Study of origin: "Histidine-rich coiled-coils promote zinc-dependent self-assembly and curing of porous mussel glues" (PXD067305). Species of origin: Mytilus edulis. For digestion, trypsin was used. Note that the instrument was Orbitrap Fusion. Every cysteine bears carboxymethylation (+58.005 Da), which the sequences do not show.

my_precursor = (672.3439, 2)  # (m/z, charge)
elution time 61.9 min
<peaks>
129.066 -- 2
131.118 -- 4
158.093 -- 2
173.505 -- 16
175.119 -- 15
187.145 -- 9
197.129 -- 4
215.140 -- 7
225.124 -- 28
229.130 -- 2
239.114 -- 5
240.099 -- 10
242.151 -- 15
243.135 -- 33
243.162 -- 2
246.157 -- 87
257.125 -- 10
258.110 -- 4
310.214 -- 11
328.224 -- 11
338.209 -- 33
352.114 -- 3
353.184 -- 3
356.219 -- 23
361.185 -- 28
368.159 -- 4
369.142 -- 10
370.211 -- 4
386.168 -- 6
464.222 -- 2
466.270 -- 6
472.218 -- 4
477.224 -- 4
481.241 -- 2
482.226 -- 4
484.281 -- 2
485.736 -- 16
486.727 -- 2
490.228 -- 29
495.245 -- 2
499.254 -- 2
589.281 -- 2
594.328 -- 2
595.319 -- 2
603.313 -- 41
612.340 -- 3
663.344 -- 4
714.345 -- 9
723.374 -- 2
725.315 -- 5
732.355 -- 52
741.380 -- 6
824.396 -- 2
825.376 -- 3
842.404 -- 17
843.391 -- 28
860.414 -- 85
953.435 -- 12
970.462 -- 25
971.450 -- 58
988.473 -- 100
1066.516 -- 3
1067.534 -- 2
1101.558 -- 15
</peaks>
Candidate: (fo)-ITIQQELEDAR - 0.65; or IT(fo)IQQELEDAR - 0.25
Localization is not certain.
Protein: Paramyosin (MEDL_24660, A0A8S3RM96)
Labelled peaks, taking the likeliest candidate: 175.12 (y_1) | 246.16 (y_2) | 361.19 (y_3) | 490.23 (y_4) | 603.31 (y_5) | 732.36 (y_6) | 860.41 (y_7) | 988.47 (y_8) | 1101.56 (y_9) | 243.14 (b_2) | 356.22 (b_3) | 484.28 (b_4) | 612.34 (b_5) | 741.38 (b_6) | 158.09 (y_1-NH3) | 229.13 (y_2-NH3) | 472.22 (y_4-H2O) | 714.35 (y_6-H2O) | 842.40 (y_7-H2O) | 843.39 (y_7-NH3) | 970.46 (y_8-H2O) | 971.45 (y_8-NH3) | 485.74 (y_8-H2O^2+) | 225.12 (b_2-H2O) | 338.21 (b_3-H2O) | 466.27 (b_4-H2O) | 594.33 (b_5-H2O) | 723.37 (b_6-H2O) | 215.14 (a_2) | 328.22 (a_3) | 663.34 (precursor-H2O^2+) | 240.10 (internal QE-H2O) | 242.15 (internal IQ) | 257.13 (internal QQ) | 258.11 (internal QE) | 368.16 (internal QQE-H2O) | 370.21 (internal IQQ) | 386.17 (internal QQE) | 499.25 (internal IQQE)